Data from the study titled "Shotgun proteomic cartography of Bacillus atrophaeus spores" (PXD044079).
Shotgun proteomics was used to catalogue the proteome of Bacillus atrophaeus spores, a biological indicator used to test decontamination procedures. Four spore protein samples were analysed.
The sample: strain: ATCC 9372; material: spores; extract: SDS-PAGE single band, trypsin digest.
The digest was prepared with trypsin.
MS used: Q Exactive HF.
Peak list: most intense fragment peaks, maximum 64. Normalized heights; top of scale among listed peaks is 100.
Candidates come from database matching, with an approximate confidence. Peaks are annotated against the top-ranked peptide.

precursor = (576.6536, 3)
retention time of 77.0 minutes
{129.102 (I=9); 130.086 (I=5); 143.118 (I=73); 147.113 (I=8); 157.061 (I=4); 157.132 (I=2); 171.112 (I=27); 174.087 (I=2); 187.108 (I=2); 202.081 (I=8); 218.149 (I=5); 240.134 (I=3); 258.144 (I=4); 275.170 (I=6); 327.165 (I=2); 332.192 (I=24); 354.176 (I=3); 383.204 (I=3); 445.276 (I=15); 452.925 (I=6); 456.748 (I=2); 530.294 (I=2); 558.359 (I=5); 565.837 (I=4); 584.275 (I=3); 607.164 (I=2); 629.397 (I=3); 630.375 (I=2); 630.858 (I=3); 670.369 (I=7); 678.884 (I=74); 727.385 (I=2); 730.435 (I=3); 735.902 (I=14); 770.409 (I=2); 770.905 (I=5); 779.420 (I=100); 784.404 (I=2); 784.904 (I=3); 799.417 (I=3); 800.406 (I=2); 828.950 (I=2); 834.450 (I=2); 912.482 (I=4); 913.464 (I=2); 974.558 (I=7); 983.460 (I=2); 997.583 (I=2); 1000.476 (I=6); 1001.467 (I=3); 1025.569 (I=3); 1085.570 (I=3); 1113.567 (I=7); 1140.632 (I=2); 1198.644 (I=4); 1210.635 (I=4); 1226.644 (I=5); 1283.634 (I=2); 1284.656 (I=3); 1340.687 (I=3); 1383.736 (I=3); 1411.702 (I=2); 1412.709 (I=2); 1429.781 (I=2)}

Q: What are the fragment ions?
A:
| m/z | ion |
|---|---|
| 147.11 | y1+ |
| 218.15 | y2+ |
| 275.17 | y3+ |
| 332.19 | y4+ |
| 445.28 | y5+ |
| 558.36 | y6+ |
| 629.40 | y7+ |
| 974.56 | y10+ |
| 565.84 | y11++ |
| 678.88 | y13++ |
| 735.90 | y14++ |
| 779.42 | y15++ |
| 828.95 | y16++ |
| 171.11 | b2+ |
| 258.14 | b3+ |
| 727.39 | b14++ |
| 129.10 | y1-H2O+ |
| 130.09 | y1-NH3+ |
| 670.37 | y13-NH3++ |
| 770.41 | y15-H2O++ |
| 770.91 | y15-NH3++ |
| 240.13 | b3-H2O+ |
| 354.18 | b4-H2O+ |
| 143.12 | a2+ |
| 174.09 | int(SN-CO) |
| 187.11 | int(VS) |
| 202.08 | int(SN) |
| 383.20 | int(PER) |
| 530.29 | int(PFTAI) |

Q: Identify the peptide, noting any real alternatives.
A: AVSNPERPFTAIIGGAK (prob. 99%)